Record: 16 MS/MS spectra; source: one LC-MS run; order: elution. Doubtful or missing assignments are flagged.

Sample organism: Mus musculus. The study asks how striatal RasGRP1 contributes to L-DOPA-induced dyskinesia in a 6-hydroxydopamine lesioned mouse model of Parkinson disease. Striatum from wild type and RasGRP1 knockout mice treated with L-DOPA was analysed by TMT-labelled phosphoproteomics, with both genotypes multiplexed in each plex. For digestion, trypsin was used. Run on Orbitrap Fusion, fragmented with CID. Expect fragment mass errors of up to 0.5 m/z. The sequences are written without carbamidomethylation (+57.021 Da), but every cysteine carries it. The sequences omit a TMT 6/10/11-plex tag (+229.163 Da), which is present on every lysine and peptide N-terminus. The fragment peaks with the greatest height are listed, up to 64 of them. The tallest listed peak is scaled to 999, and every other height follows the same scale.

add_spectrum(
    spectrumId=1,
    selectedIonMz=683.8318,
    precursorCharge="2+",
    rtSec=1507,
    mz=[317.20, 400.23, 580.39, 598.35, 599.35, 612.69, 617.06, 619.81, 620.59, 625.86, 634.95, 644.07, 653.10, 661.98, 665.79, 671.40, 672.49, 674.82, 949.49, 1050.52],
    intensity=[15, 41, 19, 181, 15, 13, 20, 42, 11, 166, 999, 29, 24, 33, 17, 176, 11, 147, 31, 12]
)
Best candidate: SPTSS[+79.9663]PTPQR - 70%; alternatively SPTS[+79.9663]SPTPQR - 10%; alternatively SPT[+79.9663]SSPTPQR - 5%
Taxon: Mus musculus; Precursor neutral mass: 1365.649 Da
Annotation, assuming the first:
prec-H3PO4++ 634.95
y5 598.35
b5-H3PO4 671.40
prec-H2O++ 674.82
y3 400.23
b7-H2O 949.49
b1 317.20
y5 iso1 599.35
b5-H3PO4 iso1 672.49

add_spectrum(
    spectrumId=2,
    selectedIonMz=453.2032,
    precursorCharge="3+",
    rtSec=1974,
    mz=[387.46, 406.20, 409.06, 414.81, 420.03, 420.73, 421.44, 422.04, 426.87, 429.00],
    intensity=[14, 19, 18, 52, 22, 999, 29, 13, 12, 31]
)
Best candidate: STVAS[+79.9663]CMHR - 30%; alternatively S[+79.9663]TVASCMHR - 15%; alternatively ST[+79.9663]VASCMHR - 10%
Precursor neutral mass: 1356.588 Da
Annotation, assuming the first:
prec-H3PO4+++ 420.73
y6++ 421.44

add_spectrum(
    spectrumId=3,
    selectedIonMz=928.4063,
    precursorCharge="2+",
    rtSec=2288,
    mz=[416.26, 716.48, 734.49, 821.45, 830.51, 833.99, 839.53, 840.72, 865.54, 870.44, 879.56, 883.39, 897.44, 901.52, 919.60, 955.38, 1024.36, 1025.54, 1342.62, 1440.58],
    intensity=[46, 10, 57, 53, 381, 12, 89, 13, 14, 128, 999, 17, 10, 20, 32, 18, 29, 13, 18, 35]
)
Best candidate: ADS[+79.9663]RSES[+79.9663]PTCK - 50%; alternatively ADSRS[+79.9663]ES[+79.9663]PTCK - 40%
Taxon: Mus musculus; Precursor neutral mass: 1854.798 Da
Annotation, assuming the first:
prec-H3PO4++ 879.56
y4 734.49
b2 416.26
y9 1440.58
prec-H2O++ 919.60
b7-H3PO4 1024.36
b6 955.38
y9-H3PO4 1342.62
y5-H2O 883.39
b7-H3PO4 iso1 1025.54

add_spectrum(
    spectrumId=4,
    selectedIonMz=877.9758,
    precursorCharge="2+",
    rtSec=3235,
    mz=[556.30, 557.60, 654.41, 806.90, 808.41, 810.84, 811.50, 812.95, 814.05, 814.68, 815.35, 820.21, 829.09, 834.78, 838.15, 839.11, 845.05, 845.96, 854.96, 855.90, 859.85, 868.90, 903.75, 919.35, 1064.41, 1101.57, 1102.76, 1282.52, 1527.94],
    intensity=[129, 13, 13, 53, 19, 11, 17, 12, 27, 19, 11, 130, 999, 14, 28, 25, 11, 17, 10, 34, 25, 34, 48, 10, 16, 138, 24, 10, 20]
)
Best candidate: RST[+79.9663]PTPELTSK - 75%; alternatively RS[+79.9663]TPTPELTSK - 10%
Taxon: Mus musculus; Precursor neutral mass: 1753.937 Da
Annotation, assuming the first:
prec-H3PO4++ 829.09
y8 1101.57
b3-H3PO4 556.30
y6 903.75
prec-H2O++ 868.90
y8 iso1 1102.76

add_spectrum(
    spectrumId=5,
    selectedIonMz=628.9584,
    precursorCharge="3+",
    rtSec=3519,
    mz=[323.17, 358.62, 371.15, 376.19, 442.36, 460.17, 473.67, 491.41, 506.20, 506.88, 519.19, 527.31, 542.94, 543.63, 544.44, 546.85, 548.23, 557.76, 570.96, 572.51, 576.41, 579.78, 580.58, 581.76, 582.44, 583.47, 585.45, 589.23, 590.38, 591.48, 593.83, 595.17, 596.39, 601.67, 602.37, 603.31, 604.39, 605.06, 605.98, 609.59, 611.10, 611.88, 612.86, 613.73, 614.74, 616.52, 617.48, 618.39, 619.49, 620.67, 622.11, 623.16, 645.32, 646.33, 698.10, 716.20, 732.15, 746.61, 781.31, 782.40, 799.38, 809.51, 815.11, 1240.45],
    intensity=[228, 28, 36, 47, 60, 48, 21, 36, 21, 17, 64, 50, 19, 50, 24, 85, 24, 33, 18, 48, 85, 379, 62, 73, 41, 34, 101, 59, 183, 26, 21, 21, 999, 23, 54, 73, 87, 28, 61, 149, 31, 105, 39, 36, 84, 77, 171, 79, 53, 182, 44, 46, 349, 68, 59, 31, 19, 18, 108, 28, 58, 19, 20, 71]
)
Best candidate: SGDET[+79.9663]PGSEAPGDK - 75%; alternatively S[+79.9663]GDETPGSEAPGDK - 15%
Precursor neutral mass: 1883.853 Da
Annotation, assuming the first:
prec-H3PO4+++ 596.39
y4 645.32
y4++ 323.17
a4 590.38
b10++ or b11-H3PO4++ 620.67
b5-H2O 781.31
b10-H2O++ 611.88
b9++ or y10-H3PO4++ 585.45
b9-H2O++ 576.41
b10 1240.45
y4 iso1 646.33
b5 799.38
y1 376.19
y2 491.41
b5-H2O iso1 782.40
y3 548.23

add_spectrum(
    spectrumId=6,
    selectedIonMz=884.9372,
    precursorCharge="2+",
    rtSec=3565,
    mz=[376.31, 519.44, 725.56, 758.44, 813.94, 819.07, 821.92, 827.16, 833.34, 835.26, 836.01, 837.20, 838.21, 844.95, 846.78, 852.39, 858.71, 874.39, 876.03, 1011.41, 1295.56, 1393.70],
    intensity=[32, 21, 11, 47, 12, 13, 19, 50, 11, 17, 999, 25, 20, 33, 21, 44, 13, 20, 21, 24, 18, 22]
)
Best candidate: YGS[+79.9663]QEHPIGDK - 90%
Mods: phosphorylation on S3; Formula: C69[13C]8H120N17[15N]2O26P; Precursor mass error: -0.0 ppm; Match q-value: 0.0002; Taxon: Mus musculus; Precursor neutral mass: 1767.860 Da
Annotation:
prec-H3PO4++ 836.01
y5 758.44
y1 376.31
b6 1011.41
b10 1393.70
b3-H3PO4 519.44
prec-H2O++ 876.03
b5 874.39
b10-H3PO4 1295.56

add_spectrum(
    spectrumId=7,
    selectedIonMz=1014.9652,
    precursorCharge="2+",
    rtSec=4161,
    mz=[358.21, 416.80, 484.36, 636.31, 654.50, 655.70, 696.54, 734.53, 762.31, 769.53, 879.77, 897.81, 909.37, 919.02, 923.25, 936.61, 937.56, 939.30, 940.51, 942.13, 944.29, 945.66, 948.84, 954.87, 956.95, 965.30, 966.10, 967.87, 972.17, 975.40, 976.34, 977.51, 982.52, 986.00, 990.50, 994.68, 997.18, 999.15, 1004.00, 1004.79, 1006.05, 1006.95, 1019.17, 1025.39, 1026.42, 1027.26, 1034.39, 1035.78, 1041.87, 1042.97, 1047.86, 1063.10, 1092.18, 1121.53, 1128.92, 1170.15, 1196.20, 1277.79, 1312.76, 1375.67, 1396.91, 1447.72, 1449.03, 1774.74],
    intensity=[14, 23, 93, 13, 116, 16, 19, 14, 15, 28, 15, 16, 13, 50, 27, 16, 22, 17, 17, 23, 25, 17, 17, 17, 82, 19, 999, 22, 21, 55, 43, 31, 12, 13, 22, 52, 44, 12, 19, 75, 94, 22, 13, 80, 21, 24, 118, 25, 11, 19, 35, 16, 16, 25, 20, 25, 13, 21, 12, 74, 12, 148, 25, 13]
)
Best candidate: QGS[+79.9663]PTQSPPADTSFGSR - 90%
Mods: phosphorylation on S3; Formula: C79[13C]4H131N23[15N]O33P; Precursor mass error: +0.3 ppm; Taxon: Mus musculus; Precursor neutral mass: 2027.916 Da
Annotation:
prec-H3PO4++ 966.10
y14 1447.72
y10 1034.39
y6 654.50
prec-H2O++ 1006.05
b3-H3PO4 484.36
b11 1375.67
b8-H3PO4 994.68
y7 769.53
y11 1121.53
y9 937.56
b11-H3PO4 1277.79
y6 iso1 655.70

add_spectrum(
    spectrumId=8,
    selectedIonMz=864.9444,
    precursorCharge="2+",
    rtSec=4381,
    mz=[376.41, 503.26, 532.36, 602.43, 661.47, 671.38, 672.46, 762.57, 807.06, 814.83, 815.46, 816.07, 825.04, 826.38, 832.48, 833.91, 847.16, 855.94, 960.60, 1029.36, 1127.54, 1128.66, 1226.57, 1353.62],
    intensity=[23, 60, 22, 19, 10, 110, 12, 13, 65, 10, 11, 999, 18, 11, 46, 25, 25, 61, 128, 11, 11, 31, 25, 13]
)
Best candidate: SADVS[+79.9663]PTTEGVK - 98%
Mods: phosphorylation on S5; Formula: C65[13C]8H124N15[15N]2O28P; Precursor mass error: -0.3 ppm; Precursor neutral mass: 1727.874 Da
Annotation:
prec-H3PO4++ 816.07
y7 960.60
b5-H3PO4 671.38
prec-H2O++ 855.94
b3 503.26
y9-H3PO4 1128.66
y1 376.41
y3 532.36
b4 602.43
b11 1353.62
y5 762.57
b5-H3PO4 iso1 672.46
y4 661.47

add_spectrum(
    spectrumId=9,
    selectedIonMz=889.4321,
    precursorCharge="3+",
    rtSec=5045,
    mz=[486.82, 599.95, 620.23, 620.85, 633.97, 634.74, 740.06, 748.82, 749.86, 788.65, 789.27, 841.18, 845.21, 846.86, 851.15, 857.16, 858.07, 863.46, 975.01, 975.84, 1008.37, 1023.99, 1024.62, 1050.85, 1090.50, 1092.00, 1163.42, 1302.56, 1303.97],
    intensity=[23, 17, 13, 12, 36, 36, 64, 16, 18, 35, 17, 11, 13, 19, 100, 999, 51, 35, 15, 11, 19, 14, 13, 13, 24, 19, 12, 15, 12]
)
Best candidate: ILVSSSRPQS[+79.9663]PDHMSDASISSR - 75%
Precursor neutral mass: 2665.274 Da
Annotation:
prec-H3PO4+++ 857.16
b12-H3PO4++ 740.06
b10-H3PO4++ 633.97
y10 1090.50
b7++ 486.82

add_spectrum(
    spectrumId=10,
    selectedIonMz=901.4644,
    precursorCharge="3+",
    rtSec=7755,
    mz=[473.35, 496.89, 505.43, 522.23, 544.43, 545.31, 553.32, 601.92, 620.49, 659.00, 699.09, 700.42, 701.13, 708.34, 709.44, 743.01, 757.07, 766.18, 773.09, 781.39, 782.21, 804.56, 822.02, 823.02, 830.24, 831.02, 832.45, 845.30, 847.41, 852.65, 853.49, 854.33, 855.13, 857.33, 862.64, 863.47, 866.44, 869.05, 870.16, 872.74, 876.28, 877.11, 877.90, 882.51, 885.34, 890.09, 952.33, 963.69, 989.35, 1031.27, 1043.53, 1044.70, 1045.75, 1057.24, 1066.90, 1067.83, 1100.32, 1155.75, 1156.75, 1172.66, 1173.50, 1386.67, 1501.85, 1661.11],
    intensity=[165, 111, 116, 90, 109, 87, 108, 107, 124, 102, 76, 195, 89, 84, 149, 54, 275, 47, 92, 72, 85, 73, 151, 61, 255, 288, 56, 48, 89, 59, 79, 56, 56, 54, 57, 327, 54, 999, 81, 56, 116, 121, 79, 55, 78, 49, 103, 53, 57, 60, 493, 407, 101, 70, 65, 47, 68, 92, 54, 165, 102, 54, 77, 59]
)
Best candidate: SS[+79.9663]SAPNVHINTIEPVNIDEK - 40%; alternatively SSS[+79.9663]APNVHINTIEPVNIDEK - 30%; alternatively S[+79.9663]SSAPNVHINTIEPVNIDEK - 25%
Taxon: Mus musculus; Precursor neutral mass: 2701.371 Da
Annotation, assuming the first:
prec-H3PO4+++ 869.05
y7 1043.53
y7 iso1 1044.70
b12-H2O++ 757.07
b14-H3PO4++ or b13++ 830.24
b11-H2O++ 700.42
y8 1172.66
b3-H3PO4 473.35
b11++ 709.44
y3 620.49
y13++ 876.28
y2 505.43
b4-H3PO4 544.43
b9++ 601.92
b7 952.33
b10++ 659.00
y8 iso1 1173.50
y7++ 522.23
y5 847.41
b6 853.49
b13-H3PO4++ 781.39
y17++ 1066.90
y16++ 1031.27
y10 1386.67
b12++ 766.18

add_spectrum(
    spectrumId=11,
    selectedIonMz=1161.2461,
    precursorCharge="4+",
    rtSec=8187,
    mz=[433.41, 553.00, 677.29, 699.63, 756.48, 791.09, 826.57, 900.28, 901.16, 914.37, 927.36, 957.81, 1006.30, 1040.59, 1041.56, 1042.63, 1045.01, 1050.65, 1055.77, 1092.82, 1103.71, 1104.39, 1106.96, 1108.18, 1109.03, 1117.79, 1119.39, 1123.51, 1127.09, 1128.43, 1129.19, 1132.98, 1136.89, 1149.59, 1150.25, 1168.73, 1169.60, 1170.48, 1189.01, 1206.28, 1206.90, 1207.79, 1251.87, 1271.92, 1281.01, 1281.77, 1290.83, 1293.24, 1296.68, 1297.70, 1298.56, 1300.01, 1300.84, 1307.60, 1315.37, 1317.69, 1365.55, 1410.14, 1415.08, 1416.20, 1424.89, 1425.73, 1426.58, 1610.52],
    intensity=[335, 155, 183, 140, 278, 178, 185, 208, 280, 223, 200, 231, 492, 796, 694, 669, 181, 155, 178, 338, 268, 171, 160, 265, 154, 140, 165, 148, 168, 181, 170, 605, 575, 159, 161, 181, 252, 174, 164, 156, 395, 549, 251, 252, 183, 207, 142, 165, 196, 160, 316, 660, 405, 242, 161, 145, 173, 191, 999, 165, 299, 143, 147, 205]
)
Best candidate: FTGYQTIQQQSSSETEGEGGNTADAS[+79.9663]S[+79.9663]EEEGDRVEDGK - 45%; alternatively FTGYQTIQQQSSSETEGEGGNT[+79.9663]ADASS[+79.9663]EEEGDRVEDGK - 5%
Precursor neutral mass: 4640.955 Da
Annotation, assuming the first:
b7 1040.59
prec-H3PO4++++ 1136.89
y20++ 1206.90
y17++ 1092.82
y2 433.41
b10 1424.89
b22-H2O++ 1271.92
b6 927.36
b9 1296.68
b5 826.57
y4 677.29
b22++ 1281.01
b8 1168.73
y23-H3PO4++ 1315.37
b9 iso1 1297.70
y18++ 1149.59
y8++ 553.00
b10 iso1 1425.73

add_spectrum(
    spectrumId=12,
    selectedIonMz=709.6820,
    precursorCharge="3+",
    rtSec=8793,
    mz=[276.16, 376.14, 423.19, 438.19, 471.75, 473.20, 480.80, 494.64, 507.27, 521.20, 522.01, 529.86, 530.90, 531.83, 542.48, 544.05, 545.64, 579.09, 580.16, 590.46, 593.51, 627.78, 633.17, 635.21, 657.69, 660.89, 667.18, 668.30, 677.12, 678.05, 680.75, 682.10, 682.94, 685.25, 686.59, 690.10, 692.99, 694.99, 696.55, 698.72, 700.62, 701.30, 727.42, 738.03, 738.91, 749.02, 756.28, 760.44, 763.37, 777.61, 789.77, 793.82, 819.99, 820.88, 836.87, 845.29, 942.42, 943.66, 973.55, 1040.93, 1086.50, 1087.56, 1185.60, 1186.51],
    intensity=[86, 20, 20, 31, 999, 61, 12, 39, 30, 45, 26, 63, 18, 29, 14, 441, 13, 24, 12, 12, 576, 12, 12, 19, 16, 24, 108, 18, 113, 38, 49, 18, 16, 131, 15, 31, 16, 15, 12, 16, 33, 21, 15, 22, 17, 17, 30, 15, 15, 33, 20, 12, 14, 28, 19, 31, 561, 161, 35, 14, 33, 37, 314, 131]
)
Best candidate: YLTAS[+79.9663]QLVPPDNQDTR - 75%; alternatively YLT[+79.9663]ASQLVPPDNQDTR - 20%
Taxon: Mus musculus; Precursor neutral mass: 2126.024 Da
Annotation, assuming the first:
y8++ 471.75
b8++ 593.51
y8 942.42
b8-H3PO4++ or b7++ 544.05
b8 1185.60
b8 iso1 1186.51
prec-H3PO4+++ 677.12
y2 276.16
y9++ 521.20
b8-H3PO4 1087.56
b6 973.55
b7 1086.50

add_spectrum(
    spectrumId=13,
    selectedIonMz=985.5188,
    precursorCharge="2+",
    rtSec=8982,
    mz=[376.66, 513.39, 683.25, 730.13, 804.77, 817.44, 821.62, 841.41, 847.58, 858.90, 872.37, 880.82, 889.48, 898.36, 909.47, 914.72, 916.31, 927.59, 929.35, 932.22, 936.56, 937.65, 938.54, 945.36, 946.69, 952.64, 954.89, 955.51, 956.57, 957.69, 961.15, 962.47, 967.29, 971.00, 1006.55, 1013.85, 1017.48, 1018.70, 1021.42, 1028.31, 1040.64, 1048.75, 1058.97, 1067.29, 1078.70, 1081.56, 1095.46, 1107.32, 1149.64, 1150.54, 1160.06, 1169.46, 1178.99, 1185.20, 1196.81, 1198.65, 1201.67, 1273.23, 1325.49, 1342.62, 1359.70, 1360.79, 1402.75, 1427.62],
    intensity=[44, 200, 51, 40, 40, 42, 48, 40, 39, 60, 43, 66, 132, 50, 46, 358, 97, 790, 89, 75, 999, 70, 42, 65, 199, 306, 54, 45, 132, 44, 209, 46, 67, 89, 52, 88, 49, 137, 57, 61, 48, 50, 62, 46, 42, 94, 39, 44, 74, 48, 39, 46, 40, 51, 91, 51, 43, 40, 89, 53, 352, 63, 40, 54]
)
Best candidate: ITS[+79.9663]PLMEPSSIEK - 90%; alternatively IT[+79.9663]SPLMEPSSIEK - 5%
Mods: phosphorylation on S3; Formula: C78[13C]8H147N16[15N]2O29PS; Precursor mass error: -0.9 ppm; Taxon: Mus musculus; Precursor neutral mass: 1969.023 Da
Annotation, assuming the first:
prec-H3PO4++ 936.56
y10 1359.70
b6 952.64
b3-H3PO4 513.39
y7 1018.70
y6 889.48
b7 1081.56
y8 1149.64
y10 iso1 1360.79
b5 821.62
y8 iso1 1150.54

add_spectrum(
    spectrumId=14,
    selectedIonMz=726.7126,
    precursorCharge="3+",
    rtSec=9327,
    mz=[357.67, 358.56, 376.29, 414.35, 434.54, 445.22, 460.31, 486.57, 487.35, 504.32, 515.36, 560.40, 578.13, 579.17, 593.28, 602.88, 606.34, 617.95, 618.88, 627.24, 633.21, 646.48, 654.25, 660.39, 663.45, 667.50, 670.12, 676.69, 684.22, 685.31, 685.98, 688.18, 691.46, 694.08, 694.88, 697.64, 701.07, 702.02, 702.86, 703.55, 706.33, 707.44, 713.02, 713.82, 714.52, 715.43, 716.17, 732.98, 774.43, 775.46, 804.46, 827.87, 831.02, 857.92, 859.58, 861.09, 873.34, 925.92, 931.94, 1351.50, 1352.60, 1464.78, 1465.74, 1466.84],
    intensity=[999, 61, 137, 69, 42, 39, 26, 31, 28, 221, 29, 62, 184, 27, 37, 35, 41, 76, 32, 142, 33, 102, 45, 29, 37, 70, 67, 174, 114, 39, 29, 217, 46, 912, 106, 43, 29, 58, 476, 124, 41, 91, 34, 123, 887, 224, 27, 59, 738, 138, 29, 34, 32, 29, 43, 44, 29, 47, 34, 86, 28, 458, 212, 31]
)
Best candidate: TEWQPS[+79.9663]PTDIPLQK - 90%; alternatively TEWQPSPT[+79.9663]DIPLQK - 10%
Mods: phosphorylation on S6; Formula: C90[13C]8H155N20[15N]2O31P; Precursor mass error: -0.7 ppm; Taxon: Mus musculus; Precursor neutral mass: 2177.116 Da
Annotation, assuming the first:
y4++ 357.67
prec-H3PO4+++ 694.08
y4 714.52
b4 774.43
y10++ 702.86
b10 1464.78
y4 iso1 715.43
y2 504.32
b10 iso1 1465.74
b9++ 676.69
b9-H3PO4++ 627.24
b4 iso1 775.46
y1 376.29
b10-H3PO4++ 684.22
b3 646.48
b9 1351.50
y5++ 414.35
b9 iso1 1352.60
b2 460.31

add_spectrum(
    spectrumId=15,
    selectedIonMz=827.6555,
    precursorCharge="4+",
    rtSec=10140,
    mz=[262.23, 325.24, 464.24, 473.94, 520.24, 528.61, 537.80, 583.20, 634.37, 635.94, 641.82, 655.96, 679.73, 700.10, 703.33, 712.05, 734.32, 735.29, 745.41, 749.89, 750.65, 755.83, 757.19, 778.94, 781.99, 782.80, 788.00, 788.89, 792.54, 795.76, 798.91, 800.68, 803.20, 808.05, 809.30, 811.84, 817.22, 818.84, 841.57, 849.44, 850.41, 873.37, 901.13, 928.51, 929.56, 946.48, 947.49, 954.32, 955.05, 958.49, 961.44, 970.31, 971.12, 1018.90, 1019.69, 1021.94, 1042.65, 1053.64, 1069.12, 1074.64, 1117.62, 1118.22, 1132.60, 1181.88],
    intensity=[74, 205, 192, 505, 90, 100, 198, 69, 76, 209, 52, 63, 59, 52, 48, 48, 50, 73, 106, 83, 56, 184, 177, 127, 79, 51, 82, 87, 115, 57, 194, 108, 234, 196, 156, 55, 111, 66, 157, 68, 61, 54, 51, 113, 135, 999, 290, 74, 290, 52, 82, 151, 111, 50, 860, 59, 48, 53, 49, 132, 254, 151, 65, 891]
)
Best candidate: ASS[+79.9663]LNFLNKS[+79.9663]VEEPVQPGGTGLSDSR - 50%; alternatively AS[+79.9663]SLNFLNKS[+79.9663]VEEPVQPGGTGLSDSR - 45%
Taxon: Mus musculus; Precursor neutral mass: 3306.593 Da
Annotation, assuming the first:
y10 946.48
b16++ 1181.88
b13++ 1019.69
y10++ 473.94
y10 iso1 947.49
b12++ 955.05
b15++ 1117.62
y13++ 635.94
y4 464.24
b6 929.56
y11 1074.64
y8 792.54
y10-H2O 928.51
y6 634.37
y2 262.23
y7 735.29
y9 849.44
b16-H3PO4++ 1132.60
b7 1042.65

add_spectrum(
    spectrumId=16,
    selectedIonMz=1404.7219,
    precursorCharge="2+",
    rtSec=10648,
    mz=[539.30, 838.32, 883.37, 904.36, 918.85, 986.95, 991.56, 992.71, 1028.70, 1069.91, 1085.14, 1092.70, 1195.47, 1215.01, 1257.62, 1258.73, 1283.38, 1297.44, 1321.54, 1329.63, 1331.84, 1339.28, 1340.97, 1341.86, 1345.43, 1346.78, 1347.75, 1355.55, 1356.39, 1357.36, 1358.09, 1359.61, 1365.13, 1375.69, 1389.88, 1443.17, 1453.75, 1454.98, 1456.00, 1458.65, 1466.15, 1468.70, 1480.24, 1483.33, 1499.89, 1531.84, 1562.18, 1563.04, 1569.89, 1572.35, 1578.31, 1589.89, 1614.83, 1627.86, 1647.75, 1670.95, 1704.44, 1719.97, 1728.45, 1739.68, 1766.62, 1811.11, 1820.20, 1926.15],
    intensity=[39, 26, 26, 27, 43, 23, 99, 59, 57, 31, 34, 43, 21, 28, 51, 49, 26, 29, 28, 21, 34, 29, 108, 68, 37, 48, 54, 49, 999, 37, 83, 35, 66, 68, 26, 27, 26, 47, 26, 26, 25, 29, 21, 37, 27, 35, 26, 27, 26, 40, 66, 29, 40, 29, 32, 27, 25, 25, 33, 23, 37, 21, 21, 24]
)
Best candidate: IGS[+79.9663]TTNPFLDIPHDPNAAVYK - 45%; alternatively IGST[+79.9663]TNPFLDIPHDPNAAVYK - 25%; alternatively IGSTT[+79.9663]NPFLDIPHDPNAAVYK - 20%
Taxon: Mus musculus; Precursor neutral mass: 2807.429 Da
Annotation, assuming the first:
y10 1340.97
y7 991.56
y10 iso1 1341.86
y7 iso1 992.71
b10-H3PO4 1257.62
b10-H3PO4 iso1 1258.73
b10 1355.55
b11 1468.70
y11 1453.75
b6 883.37
b14-H3PO4 1719.97
y15 1926.15